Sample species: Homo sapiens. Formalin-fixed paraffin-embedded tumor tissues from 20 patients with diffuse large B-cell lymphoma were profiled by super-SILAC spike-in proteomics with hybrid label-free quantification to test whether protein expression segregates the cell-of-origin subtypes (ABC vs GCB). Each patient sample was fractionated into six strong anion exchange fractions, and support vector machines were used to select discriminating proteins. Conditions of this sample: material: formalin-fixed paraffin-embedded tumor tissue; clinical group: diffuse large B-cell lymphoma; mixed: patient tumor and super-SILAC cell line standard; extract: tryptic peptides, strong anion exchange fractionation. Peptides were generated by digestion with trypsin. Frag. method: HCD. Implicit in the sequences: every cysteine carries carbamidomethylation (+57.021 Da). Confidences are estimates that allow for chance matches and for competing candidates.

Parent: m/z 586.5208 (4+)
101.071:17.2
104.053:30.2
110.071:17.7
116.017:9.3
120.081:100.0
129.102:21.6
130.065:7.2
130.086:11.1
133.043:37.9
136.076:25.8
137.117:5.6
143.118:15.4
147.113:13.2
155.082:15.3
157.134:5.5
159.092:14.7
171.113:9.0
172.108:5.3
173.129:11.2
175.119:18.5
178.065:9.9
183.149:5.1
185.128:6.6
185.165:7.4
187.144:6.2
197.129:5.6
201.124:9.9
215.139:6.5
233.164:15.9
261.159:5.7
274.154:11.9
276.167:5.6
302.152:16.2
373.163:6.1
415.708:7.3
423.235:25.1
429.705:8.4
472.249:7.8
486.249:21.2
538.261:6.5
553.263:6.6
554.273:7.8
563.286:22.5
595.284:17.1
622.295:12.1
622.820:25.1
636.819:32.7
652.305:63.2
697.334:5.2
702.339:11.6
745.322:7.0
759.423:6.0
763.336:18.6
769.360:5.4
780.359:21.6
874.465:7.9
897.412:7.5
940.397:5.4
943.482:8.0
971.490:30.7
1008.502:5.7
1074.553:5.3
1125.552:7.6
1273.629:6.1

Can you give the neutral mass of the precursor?
2342.054 Da; that is (m/z − 1.00728) times 4.

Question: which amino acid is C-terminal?
Residue: arginine (R).

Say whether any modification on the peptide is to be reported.
Negative.

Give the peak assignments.
y1+ +R = 175.119; y2+ +T = 276.167; y3+ +F = 423.235; y4+ +D = 538.261; y5+ +G = 595.284; y6+ +G = 652.305; y7+ +Q = 780.359; y8+ +C = 940.397; b6+ = 745.322; b6++ = 373.163; b7++ +I = 429.705; b8+ +I = 971.490; b8++ = 486.249; b10+ +PG = 1125.552; b10++ = 563.286; b11++ +F = 636.819; b12++ +M = 702.339; y7-NH3+ = 763.336; internal PG = 155.082; internal PGF = 302.152; immonium Q = 101.071; immonium M = 104.053; immonium H = 110.071; immonium F = 120.081; immonium C(cam) = 133.043

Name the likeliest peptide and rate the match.
- GSCFHRIIPGFMCQGGDFTR 0.99